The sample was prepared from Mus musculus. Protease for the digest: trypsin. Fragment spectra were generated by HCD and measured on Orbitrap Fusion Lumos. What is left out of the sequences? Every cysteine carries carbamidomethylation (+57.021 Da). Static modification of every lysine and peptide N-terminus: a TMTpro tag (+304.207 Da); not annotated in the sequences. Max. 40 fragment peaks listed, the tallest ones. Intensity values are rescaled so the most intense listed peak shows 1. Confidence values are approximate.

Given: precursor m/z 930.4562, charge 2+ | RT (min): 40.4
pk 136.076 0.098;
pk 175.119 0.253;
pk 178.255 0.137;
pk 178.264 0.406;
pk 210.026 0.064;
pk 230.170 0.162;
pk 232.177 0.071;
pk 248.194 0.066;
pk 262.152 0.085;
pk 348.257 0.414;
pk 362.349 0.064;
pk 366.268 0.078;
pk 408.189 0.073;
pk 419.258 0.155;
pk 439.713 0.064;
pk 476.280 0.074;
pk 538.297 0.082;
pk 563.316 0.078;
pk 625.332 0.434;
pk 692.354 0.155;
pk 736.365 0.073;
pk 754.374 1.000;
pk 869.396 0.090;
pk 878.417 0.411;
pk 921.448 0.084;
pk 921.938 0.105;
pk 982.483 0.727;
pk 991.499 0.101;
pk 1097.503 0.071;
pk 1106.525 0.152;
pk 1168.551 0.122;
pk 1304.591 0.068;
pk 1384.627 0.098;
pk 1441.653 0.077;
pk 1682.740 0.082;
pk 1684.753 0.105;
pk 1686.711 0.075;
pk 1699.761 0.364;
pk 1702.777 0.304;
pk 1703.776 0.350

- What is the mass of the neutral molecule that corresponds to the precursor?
  By the relation M = (m/z − 1.00728) × 2, M is 1858.898 Da.

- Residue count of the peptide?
  14 amino acid residues.

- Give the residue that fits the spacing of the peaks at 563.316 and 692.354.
  A gap of 129.038 fits glutamate (E), residue mass 129.043.

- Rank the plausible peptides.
  NGSEADIDESLYSR
Match confidence: very high, 99%

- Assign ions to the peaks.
  y6+	754.374
y8+	982.483
y5+	625.332
b6+	878.417
y1+	175.119
b4+	692.354
b1+	419.258
b8+	1106.525
y10+	1168.551
precursor-NH3++	921.938
b7+	991.499
immonium Y	136.076
y12+	1384.627
y7+	869.396
y2+	262.152
precursor-H2O++	921.448
y4+	538.297
b3+	563.316
y13+	1441.653
b2+	476.280
y6-H2O+	736.365
y3-NH3+	408.189
y9+	1097.503
b10-H2O+	1304.591

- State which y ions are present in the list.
  y1, y2, y4, y5, y6, y7, y8, y9, y10, y12 and y13.

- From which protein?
  Ubiquitin-like modifier-activating enzyme 1 (Uba1, Q02053), residues 44 to 57.

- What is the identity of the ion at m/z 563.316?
  At m/z 563.316 the ion is b3+, which denotes the first 3 residues (NGS), charge 1+.